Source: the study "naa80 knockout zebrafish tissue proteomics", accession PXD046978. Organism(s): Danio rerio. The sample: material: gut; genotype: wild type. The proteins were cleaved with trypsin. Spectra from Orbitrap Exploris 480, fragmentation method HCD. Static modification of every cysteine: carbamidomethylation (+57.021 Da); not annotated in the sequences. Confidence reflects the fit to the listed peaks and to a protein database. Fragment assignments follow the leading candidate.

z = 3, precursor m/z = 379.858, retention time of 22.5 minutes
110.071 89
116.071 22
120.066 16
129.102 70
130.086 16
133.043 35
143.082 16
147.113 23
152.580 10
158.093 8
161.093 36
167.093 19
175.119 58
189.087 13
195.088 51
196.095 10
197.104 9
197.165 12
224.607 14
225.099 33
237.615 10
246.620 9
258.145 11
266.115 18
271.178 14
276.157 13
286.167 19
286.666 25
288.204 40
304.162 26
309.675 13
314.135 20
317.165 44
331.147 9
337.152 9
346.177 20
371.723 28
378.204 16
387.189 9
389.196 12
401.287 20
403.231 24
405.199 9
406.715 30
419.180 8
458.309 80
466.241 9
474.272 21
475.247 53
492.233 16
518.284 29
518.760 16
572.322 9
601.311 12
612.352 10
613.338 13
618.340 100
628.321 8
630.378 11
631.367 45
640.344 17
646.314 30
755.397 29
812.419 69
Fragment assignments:
175.119,y1
288.204,y2
401.287,y3
458.309,y4
618.340,y5
309.675,y5++
755.397,y6
378.204,y6++
812.419,y7
406.715,y7++
475.247,y8++
317.165,y8+++
518.760,y9++
346.177,y9+++
189.087,b2
158.093,y1-NH3
271.178,y2-NH3
601.311,y5-NH3
161.093,a2
167.093,HG-CO internal
195.088,HG internal
197.104,SH-CO internal
225.099,SH internal
331.147,CGI internal
419.180,SHGH internal
110.071,Imm-H
133.043,Imm-C(cam)
Candidates:
1) TSHGHCGILR (very high, 99%)
Elemental formula: C46H76N18O14S; Protein's organism: Danio rerio; Precursor neutral mass: 1136.552 Da; Termini: one end was not made by the enzyme; Residues the ladder does not order: none